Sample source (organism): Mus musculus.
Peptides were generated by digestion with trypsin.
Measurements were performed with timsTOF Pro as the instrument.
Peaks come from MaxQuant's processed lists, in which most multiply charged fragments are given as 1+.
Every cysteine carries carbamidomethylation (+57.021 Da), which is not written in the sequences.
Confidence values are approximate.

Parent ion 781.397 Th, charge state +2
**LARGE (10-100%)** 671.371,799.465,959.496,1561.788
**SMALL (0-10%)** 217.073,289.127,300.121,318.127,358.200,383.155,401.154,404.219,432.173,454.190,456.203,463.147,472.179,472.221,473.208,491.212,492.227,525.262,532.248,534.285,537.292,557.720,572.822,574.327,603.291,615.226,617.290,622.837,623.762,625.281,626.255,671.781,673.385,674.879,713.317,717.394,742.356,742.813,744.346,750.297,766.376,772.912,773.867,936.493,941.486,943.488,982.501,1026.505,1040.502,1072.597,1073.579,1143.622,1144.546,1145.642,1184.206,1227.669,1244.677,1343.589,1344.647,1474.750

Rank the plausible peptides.
SETTAICKPEQVAK
Reliability: 0.99

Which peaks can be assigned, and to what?
y5 574.327
y6 671.371
y7 799.465
y8 959.496
y9 1072.597
y10 1143.622
y11 1244.677
y11 2+ 622.837
y13 1474.750
b3 318.127
b6 603.291
b12 1344.647
y8-H2O 941.486
b3-H2O 300.121
precursor 1561.788
int PEQVA 525.262

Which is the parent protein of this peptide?
3-ketodihydrosphingosine reductase (Kdsr, Q6GV12), residues 239 to 252.

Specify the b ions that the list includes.
b3, b6 and b12.

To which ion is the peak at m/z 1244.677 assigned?
The m/z 1244.677 peak is y11, meaning the last 11 residues (TAICKPEQVAK), charge 1+.

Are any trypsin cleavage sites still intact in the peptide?
Count: 0.